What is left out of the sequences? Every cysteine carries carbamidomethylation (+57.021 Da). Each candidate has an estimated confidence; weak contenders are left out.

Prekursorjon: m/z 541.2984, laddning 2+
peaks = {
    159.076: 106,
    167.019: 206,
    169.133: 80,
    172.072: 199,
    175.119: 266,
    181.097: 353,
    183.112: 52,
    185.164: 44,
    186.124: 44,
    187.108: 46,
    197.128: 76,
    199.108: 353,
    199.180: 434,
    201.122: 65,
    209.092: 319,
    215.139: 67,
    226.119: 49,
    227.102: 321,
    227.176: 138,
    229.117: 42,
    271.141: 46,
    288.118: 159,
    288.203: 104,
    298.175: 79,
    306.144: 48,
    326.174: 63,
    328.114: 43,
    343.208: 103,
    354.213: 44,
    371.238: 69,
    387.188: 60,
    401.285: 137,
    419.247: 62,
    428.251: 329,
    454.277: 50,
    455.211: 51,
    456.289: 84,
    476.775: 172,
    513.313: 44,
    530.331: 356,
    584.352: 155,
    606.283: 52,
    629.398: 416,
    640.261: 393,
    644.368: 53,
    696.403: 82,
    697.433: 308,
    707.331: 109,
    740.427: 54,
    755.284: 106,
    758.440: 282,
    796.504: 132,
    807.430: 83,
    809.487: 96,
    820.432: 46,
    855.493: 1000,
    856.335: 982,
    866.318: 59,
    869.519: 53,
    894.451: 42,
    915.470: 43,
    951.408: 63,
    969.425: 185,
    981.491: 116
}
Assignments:
  175.119 y1 +R
  288.203 y2 +I
  401.285 y3 +I
  530.331 y4 +E
  629.398 y5 +V
  758.440 y6 +E
  855.493 y7 +P
  428.251 y7^2
  476.775 y8^2 +P
  227.102 b2 +EP
  740.427 y6-H2O
  419.247 y7-H2O^2
  209.092 b2-H2O
  306.144 b3-H2O
  199.108 a2
  199.180 int(II-CO)
  201.122 int(EV-CO)
  227.176 int(II)
  229.117 int(EV)
  455.211 int(PEVE)
Possible identities: {"EPPEVEIIR": 0.99}
Mods: none; Chemical formula: C48H80N12O16; Calculated monoisotopic mass: 1080.5815 Da; Error: +0.7 ppm; Share of listed intensity explained: 48%; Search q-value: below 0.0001; Source protein: Coenzyme A biosynthesis bifunctional protein CoaBC (dfp, O66997); Taxon: Aquifex aeolicus; Order not fixed by the main ion series: none

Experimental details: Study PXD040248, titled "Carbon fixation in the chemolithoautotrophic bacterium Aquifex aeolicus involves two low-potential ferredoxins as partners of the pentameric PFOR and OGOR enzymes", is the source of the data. The origin of the sample is Aquifex aeolicus. Conditions of this sample: strain: VF5; material: cells; medium: SME mineral medium with thiosulfate under H2/CO2; time: late exponential phase; extract: total protein extract (5% SDS), S-Trap digestion. Enzymatic digestion was performed using trypsin. Mass spectrometer: Q Exactive. Fragmentation method: HCD.